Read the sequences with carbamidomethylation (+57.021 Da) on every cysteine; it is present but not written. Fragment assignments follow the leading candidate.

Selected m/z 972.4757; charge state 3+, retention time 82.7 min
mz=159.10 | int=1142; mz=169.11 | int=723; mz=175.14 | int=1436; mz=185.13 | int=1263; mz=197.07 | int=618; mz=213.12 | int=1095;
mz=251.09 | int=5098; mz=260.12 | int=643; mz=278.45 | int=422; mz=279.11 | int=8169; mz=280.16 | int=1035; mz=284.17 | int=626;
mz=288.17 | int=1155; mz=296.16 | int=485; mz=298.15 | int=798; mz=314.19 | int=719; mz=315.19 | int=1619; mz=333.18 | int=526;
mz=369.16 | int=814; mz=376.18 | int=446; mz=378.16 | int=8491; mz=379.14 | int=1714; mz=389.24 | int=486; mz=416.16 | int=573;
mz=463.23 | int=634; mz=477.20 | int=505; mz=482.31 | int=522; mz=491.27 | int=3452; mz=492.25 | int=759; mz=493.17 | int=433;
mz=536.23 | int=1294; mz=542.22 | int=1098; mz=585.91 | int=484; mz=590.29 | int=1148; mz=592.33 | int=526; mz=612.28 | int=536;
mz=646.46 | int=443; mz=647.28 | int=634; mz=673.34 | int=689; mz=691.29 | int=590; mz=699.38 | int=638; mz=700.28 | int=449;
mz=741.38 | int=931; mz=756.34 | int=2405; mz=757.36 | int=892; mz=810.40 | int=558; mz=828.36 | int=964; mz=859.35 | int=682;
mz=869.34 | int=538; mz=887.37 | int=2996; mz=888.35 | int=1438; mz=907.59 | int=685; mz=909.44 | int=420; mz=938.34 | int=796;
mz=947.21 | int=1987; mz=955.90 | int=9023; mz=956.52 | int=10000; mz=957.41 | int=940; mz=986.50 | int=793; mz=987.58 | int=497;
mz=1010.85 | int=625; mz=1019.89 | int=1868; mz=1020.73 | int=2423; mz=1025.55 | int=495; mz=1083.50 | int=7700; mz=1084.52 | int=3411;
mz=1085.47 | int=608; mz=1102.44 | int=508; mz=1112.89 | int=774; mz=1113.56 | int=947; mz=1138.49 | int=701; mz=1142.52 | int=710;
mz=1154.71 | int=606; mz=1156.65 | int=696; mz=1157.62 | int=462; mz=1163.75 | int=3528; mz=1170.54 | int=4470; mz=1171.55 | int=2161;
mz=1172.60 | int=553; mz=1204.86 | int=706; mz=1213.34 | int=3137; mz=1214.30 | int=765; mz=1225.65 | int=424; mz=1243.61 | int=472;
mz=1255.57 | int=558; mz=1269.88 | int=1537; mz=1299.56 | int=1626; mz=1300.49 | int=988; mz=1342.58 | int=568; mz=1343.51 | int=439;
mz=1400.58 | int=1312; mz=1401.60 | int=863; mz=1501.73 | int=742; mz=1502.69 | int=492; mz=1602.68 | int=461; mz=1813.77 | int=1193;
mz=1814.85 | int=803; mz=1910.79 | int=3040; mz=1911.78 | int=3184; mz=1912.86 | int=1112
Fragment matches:
| m/z | ion |
|---|---|
| 175.14 | y1 +R |
| 389.24 | y3 +VD |
| 536.23 | y4 +F |
| 756.34 | y6 +GY |
| 887.37 | y7 +M |
| 986.50 | y8 +V |
| 1083.50 | y9 +P |
| 542.22 | y9(2+) |
| 1170.54 | y10 +S |
| 585.91 | y10(2+) |
| 1299.56 | y11 +E |
| 1501.73 | y13 +TT |
| 1602.68 | y14 +T |
| 1813.77 | y16 +PN |
| 907.59 | y16(2+) |
| 1910.79 | y17 +P |
| 955.90 | y17(2+) |
| 1019.89 | y18(2+) +K |
| 1163.75 | y20(2+) +TW |
| 1213.34 | y21(2+) +V |
| 1269.88 | y22(2+) +I |
| 279.11 | b2 +DY |
| 378.16 | b3 +V |
| 491.27 | b4 +I |
| 590.29 | b5 +V |
| 691.29 | b6 +T |
| 1102.44 | b9 +WKP |
| 869.34 | y7-18 |
| 673.34 | b6-18 |
| 251.09 | a2 |
| 463.23 | a4 |
| 1400.58 | y12 or y24(2+) |
| 159.10 | W immonium |
| 379.14 | b3 isotope |
| 492.25 | b4 isotope |
| 757.36 | y6 isotope |
| 888.35 | y7 isotope |
| 1084.52 | y9 isotope |
| 1171.55 | y10 isotope |
| 1300.49 | y11 isotope |
| 1502.69 | y13 isotope |
| 1814.85 | y16 isotope |
| 1911.78 | y17 isotope |
Proposed peptide: DYVIVTWKPPNTTTESPVMGYFVDR
Confidence: 0.90
Could also be: none
Modified residues: none
Molecular formula: C134H199N31O40S
Monoisotopic mass: 2914.4211 Da
Precursor error: -5.4 ppm
Bonds covered: 19 of 24
Organism: Homo sapiens
Order not shown by the fragments: D1-Y2, P10-N11, G20-Y21, V23-D24

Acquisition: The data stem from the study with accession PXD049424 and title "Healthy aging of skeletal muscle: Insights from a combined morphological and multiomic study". This sample is of Homo sapiens origin. Conditions of this sample: material: skeletal muscle biopsy; clinical group: healthy (no neuromuscular disorder); extract: whole tissue protein lysate, tryptic digest. The digest was prepared with trypsin. Which instrument and fragmentation? Orbitrap Fusion Lumos and HCD. Fragment m/z values are accurate only to about 0.5.